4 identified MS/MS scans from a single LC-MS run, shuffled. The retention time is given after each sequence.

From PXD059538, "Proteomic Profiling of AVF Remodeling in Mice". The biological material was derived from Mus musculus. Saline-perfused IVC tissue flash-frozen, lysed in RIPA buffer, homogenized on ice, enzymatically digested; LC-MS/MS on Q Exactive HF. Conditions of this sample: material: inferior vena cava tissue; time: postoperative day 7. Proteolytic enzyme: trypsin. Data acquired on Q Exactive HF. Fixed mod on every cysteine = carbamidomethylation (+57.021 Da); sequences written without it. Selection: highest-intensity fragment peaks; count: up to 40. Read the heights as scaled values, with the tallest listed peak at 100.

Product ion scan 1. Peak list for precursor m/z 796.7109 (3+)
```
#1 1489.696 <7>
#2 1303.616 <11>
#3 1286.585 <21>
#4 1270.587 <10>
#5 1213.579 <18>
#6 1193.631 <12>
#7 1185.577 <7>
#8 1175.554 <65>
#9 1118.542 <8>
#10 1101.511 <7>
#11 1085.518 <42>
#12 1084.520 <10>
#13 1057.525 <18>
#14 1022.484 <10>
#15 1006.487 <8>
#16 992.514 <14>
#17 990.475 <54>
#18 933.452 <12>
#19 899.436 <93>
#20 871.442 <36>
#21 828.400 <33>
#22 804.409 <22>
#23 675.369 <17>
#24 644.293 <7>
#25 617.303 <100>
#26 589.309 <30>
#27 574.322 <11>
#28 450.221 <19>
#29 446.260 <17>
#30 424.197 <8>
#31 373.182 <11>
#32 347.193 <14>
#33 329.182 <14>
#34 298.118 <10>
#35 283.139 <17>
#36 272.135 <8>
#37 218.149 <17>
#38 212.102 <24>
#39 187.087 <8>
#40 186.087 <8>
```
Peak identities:
218.149 y2
347.193 y3
446.260 y4
574.322 y5
675.369 y6
804.409 y7
933.452 y8
990.475 y9
1118.542 y10
1175.554 y11
1303.616 y12
1489.696 y13
272.135 b2
373.182 b3
617.303 b5
828.400 b7
899.436 b8
450.221 b8++
1085.518 b9
1213.579 b10
1270.587 b11
329.182 y3-H2O
1101.511 y10-NH3
1286.585 y12-NH3
589.309 a5
871.442 a8
1057.525 a9
1185.577 a10
186.087 int. NA
212.102 int. PN
283.139 int. PNA
Leading candidate: RDTPFPNAWQGQGEETQVEAK (confidence 0.99)
RT: 84.2 min

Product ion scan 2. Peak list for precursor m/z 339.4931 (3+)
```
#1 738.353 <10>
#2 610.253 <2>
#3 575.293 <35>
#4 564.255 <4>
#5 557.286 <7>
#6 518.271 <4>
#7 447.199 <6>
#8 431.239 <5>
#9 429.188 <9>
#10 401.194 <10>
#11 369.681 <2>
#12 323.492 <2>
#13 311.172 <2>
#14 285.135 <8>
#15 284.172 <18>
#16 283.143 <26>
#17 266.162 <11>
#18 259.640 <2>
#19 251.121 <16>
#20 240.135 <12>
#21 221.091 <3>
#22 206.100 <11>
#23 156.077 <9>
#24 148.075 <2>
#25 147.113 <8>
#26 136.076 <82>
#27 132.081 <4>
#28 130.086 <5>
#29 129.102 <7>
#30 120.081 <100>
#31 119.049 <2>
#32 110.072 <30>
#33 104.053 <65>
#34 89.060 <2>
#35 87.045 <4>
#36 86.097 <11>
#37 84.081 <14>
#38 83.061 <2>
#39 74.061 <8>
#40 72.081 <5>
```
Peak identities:
147.113 y1
74.061 y1++
284.172 y2
431.239 y3
518.271 y4
259.640 y4++
575.293 y5
738.353 y6
369.681 y6++
129.102 y1-H2O
130.086 y1-NH3
266.162 y2-H2O
557.286 y5-H2O
251.121 a2
221.091 int. YG
285.135 int. FH
429.188 int. GSFH
84.081 Imm-K-NH3
104.053 Imm-M
110.072 Imm-H
120.081 Imm-F
136.076 Imm-Y
Leading candidate: MFYGSFHK (confidence 0.99)
RT: 60.9 min

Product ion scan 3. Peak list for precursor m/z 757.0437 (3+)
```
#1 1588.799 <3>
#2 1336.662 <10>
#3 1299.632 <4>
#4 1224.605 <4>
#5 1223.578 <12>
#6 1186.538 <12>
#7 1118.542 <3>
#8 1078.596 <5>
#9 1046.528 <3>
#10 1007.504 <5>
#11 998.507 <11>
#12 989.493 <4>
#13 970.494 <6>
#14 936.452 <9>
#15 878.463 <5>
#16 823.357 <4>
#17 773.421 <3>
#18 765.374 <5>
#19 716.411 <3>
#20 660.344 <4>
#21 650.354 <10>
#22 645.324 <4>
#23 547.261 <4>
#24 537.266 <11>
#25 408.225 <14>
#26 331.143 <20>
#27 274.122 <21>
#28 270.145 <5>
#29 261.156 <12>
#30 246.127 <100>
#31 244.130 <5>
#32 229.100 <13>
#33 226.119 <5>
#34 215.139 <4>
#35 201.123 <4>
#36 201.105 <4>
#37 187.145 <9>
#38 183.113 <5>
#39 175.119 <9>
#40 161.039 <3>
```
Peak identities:
261.156 y2
408.225 y3
537.266 y4
650.354 y5
765.374 y6
878.463 y7
1007.504 y8
1223.578 y10
1336.662 y11
998.507 y18++
274.122 b2
331.143 b3
244.130 y2-NH3
989.493 y8-H2O
1118.542 y9-H2O
246.127 a2
183.113 int. LS-H2O
201.123 int. LS
Leading candidate: CLGPPSAHLLSEELDLEFNK (confidence 0.99)
RT: 142.8 min

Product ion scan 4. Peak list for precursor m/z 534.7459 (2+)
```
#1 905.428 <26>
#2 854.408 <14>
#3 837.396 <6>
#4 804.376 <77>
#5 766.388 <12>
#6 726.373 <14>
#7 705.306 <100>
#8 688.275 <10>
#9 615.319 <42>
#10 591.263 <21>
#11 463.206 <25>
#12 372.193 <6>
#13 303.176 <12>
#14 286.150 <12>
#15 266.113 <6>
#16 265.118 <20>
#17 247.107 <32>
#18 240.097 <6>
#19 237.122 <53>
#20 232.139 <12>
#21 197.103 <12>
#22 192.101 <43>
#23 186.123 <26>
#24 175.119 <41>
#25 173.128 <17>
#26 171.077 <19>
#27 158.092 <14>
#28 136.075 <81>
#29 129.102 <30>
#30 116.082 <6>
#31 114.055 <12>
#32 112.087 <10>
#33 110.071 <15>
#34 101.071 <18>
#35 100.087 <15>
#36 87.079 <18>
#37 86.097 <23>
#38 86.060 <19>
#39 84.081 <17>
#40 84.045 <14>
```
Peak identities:
175.119 y1
303.176 y2
463.206 y3
591.263 y4
705.306 y5
804.376 y6
905.428 y7
265.118 b2
158.092 y1-NH3
286.150 y2-NH3
688.275 y5-NH3
247.107 b2-H2O
237.122 a2
84.045 Imm-Q-NH3
101.071 Imm-Q
112.087 Imm-R-NH3
136.075 Imm-Y
Leading candidate: YTVNQCQR (confidence 0.99)
RT: 25.4 min